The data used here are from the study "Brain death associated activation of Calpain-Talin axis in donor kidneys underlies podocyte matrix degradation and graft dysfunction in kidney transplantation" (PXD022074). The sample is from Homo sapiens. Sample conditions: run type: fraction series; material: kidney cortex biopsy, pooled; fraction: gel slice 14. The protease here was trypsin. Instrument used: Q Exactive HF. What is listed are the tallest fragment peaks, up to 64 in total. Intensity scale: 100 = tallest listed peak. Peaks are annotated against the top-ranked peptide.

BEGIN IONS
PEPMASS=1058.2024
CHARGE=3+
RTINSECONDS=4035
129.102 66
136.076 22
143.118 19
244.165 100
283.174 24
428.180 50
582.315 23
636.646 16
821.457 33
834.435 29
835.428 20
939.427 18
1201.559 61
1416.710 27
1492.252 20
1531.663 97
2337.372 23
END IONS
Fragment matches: 129.102 [y1-H2O]; 136.076 [imm(Y)]; 244.165 [y2]; 582.315 [int PKDQL]; 821.457 [y15++]; 834.435 [y8]; 939.427 [b7]; 1201.559 [b9]; 1531.663 [b12]
Putative IDs:
* (+42.01)-AYLRDFMYVSQDPKDQLLLGPTYATPK, 25%
Observed mass: 3171.585 Da